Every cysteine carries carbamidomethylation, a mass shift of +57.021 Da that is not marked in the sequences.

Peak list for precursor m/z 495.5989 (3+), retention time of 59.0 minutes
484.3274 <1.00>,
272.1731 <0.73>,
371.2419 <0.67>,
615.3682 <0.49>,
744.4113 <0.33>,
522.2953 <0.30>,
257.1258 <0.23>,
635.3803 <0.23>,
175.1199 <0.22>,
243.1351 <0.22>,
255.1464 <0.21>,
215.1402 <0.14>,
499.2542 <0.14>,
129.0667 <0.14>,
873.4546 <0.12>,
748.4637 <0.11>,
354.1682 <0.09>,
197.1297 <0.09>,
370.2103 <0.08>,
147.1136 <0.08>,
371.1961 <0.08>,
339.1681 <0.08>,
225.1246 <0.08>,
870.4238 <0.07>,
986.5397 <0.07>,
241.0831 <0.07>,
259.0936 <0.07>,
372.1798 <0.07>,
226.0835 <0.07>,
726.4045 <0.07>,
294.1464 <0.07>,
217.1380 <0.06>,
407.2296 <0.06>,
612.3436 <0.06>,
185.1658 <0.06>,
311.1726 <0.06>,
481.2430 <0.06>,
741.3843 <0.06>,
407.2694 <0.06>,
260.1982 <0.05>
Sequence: GAQLELEEMLVPR (confident, 99%)
Calculated monoisotopic mass: 1483.7705 Da
Matched intensity: 81%
Bonds covered: 11 of 12
Residues whose order the peaks leave open: G1-A2
Peaks accounted for: 484.3274: y4, 272.1731: y2, 371.2419: y3, 615.3682: y5, 744.4113: y6, 257.1258: b3, 175.1199: y1, 243.1351: int LE, 255.1464: y2-NH3, 215.1402: int LE-CO, 499.2542: b5, 129.0667: b2, 873.4546: y7, 354.1682: int ELE-H2O, 197.1297: int VP, 370.2103: b4, 371.1961: int QLE, 225.1246: int LE-H2O, 870.4238: b8, 986.5397: y8, 241.0831: int EE-H2O, 259.0936: int EE, 372.1798: int ELE, 726.4045: y6-H2O, 612.3436: b6, 481.2430: b5-H2O, 741.3843: b7

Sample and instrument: Organism(s): Homo sapiens. Digestion: trypsin. Dissociation method: HCD.